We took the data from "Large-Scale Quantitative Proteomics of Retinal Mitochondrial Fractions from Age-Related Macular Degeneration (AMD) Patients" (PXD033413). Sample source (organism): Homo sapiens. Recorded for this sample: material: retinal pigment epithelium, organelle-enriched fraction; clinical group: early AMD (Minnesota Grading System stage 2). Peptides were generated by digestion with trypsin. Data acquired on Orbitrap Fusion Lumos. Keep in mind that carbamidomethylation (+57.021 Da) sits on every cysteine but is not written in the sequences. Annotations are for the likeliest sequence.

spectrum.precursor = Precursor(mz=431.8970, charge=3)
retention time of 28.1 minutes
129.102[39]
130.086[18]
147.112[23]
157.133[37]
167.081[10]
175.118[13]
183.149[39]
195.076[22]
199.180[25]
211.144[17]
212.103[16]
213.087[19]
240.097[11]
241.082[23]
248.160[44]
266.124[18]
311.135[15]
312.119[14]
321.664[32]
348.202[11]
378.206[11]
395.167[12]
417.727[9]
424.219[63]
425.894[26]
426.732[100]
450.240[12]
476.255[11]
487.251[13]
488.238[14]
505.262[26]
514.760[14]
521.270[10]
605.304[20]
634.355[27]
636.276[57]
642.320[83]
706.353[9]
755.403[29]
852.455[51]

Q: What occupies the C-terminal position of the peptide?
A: Lysine, i.e. K.

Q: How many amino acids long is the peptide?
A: 11 amino acid residues.

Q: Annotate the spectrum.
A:
y7^2: 426.732
y5: 642.320
b4-H2O: 424.219
y7: 852.455
y2: 248.160
y1-H2O: 129.102
int(LP-CO): 183.149
y5^2: 321.664
y6: 755.403
b6-H2O: 634.355
precursor-H2O^3: 425.894
y4: 505.262
y1: 147.112
b2-NH3: 241.082
int(PLHQE): 605.304
int(HQ): 266.124
y1-NH3: 130.086
int(LP): 211.144
b3-H2O: 311.135
y4-NH3: 488.238
b9-H2O^2: 514.760
b3-NH3: 312.119
y4-H2O: 487.251
b8-H2O^2: 450.240
int(HQE): 395.167
y6^2: 378.206
b2-H2O: 240.097
int(PLH): 348.202
b5-H2O: 521.270
int(PLHQET): 706.353
y7-H2O^2: 417.727

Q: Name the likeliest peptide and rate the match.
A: QEALPLHQETK
Estimated probability: 99%
Lower-ranked matches: none in contention